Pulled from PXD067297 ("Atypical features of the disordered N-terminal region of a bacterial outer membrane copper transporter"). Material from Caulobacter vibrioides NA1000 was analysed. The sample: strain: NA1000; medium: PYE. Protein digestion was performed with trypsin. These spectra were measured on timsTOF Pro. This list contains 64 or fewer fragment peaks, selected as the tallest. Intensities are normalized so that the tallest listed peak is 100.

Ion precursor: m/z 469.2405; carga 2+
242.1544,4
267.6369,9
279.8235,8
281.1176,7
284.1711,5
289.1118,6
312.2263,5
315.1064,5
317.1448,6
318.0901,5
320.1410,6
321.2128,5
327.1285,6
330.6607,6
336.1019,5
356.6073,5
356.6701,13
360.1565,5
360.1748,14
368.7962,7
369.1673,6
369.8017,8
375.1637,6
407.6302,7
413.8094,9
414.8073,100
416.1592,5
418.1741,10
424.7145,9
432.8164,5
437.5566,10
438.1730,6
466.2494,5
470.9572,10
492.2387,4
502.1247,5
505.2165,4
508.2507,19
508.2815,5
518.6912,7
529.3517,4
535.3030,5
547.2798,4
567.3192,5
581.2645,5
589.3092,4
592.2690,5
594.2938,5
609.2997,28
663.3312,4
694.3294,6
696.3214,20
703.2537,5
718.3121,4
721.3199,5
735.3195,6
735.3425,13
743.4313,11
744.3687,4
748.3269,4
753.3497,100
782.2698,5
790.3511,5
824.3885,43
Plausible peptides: {"LAGSTFEGR": "high, 99%"}
Formula: C40H64N12O14; Monoisotopic mass: 936.4665 Da; Mass error: -0.1 ppm; Precursor neutral mass: 936.466 Da; Residues the ladder does not order: F6-R9
Peak labels: 242.1544 is b_3 | 317.1448 is internal AGST | 508.2507 is y_4 | 592.2690 is y_5-NH3 | 609.2997 is y_5 | 696.3214 is y_6 | 735.3425 is y_7-H2O | 753.3497 is y_7 | 824.3885 is y_8